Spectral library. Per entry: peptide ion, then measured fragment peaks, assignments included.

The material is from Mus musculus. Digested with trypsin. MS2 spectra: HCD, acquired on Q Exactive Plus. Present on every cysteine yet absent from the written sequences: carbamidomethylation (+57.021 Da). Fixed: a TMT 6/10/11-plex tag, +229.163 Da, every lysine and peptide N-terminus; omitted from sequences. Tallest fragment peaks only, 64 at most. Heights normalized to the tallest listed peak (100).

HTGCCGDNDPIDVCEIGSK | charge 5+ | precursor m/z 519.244
102.055[17] = imm E
116.017[5]
120.081[20]
133.043[24] = imm C(cam)
166.087[4]
167.056[15]
183.149[11] = int PI-CO
184.097[8]
187.108[10] = int DV-CO
196.060[5]
199.071[7]
211.143[4] = int PI
213.087[8] = int DP
215.102[5] = int DV
230.170[29] = cleaved tag
232.157[6] = y2(2+)
239.095[4]
262.085[4] = int CE-CO
270.108[5]
284.125[7]
290.081[19] = int CE
299.062[47]
326.171[28] = int DPI
329.171[6]
343.168[4] = b4(2+)
344.976[7]
351.678[4]
359.027[5]
367.229[10] = b1
375.132[5] = int DVC
376.275[52] = y1
377.678[6]
378.166[8]
406.192[7]
409.186[8]
415.036[11]
416.164[6]
423.183[7] = b5(2+)
425.237[5] = int PIDV
448.516[6]
451.695[6] = b6(2+)
463.307[29] = y2
468.279[5] = b2
473.288[9]
502.320[26] = y3-H2O
504.177[5] = int DVCE
509.207[24] = b7(2+)
525.299[7] = b3
565.734[4]
566.229[19] = b8(2+)
602.333[7]
614.737[14] = b9-H2O(2+)
615.233[26] = b9-NH3(2+)
615.388[4]
623.742[100] = b9(2+)
633.416[15] = y4
659.357[11]
672.269[16] = b10(2+)
685.325[9] = b4
762.458[5] = y5
777.814[6] = b12-NH3(2+)
778.306[5]
786.324[23] = b12(2+)
1246.487[9] = b9
Confidence: 99%

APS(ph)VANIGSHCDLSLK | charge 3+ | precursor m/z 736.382
110.072[100] = imm H
120.081[11]
136.076[17]
175.119[9]
225.099[10] = int SH
230.170[71] = cleaved tag
265.679[13]
270.108[9]
273.212[17] = a1
301.169[10]
301.208[44] = b1
335.679[13]
344.684[21]
376.276[92] = y1
412.221[8]
417.212[8]
417.711[8]
426.212[9]
433.297[16]
447.313[34]
467.280[13] = b3-H3PO4
473.329[36]
489.360[25] = y2
530.351[25]
546.382[8]
551.300[20] = y7(2+)
559.322[10]
566.353[10] = b4-H3PO4
573.325[9]
576.396[43] = y3
601.330[12]
623.325[10] = y9(2+)
637.388[8] = b5-H3PO4
653.322[7]
661.332[8]
664.670[11]
667.305[9]
670.352[9]
670.672[21]
677.407[13]
688.361[19]
689.475[30] = y4
697.721[13]
698.713[9]
703.722[84] = parent-H3PO4(3+)
709.725[29]
710.846[22] = b12-H3PO4(2+)
725.364[16]
731.043[9]
751.436[22] = b6-H3PO4
804.504[34] = y5
849.409[13] = b6
851.419[9]
861.454[8]
864.515[11] = b7-H3PO4
870.451[10]
904.978[9] = y15-H3PO4(2+)
921.541[10] = b8-H3PO4
933.979[9]
964.532[52] = y6
976.509[8]
1008.569[17] = b9-H3PO4
1088.533[11] = b9-H2O
1245.645[11] = y9
Confidence: 99%